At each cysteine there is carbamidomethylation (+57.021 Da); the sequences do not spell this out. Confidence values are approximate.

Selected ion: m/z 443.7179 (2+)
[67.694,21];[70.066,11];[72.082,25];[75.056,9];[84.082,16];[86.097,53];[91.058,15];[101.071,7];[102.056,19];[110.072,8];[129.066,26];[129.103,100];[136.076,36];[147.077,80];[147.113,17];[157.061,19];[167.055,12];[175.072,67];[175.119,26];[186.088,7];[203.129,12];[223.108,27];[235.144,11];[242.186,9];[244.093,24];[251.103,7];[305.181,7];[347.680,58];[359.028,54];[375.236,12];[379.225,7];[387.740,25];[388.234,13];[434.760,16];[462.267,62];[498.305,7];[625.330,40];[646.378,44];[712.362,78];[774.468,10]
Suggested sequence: SSSYSSLR (near certain)
Mods: none | Formula: C36H59N11O15 | Error: +2.3 ppm | Intensity explained: 54% | Backbone bonds with an ion: 5 of 7 | Protein: Uncharacterized protein (WBGene00102280, A0A2A6CGN5) | Measured neutral mass: 885.421 Da
What each peak is:
147.077 → a_2
712.362 → y_6
175.072 → b_2
462.267 → y_4
347.680 → y_6-H2O++
86.097 → imm. L/I
625.330 → y_5
136.076 → imm. Y
223.108 → internal SY-CO
175.119 → y_1
244.093 → b_3-H2O
157.061 → b_2-H2O
375.236 → y_3
251.103 → internal SY

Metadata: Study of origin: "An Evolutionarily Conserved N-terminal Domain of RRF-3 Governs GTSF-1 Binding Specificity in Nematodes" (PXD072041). Organisms in this study: Caenorhabditis briggsae and Pristionchus pacificus. Experimental condition: material: whole animals (gravid adults); genotype: wild type; treatment: IgG control (rabbit IgG); time: adult; extract: immunoprecipitation. Peptides were produced with trypsin as the protease. Spectra from Q Exactive Plus, fragmentation method HCD.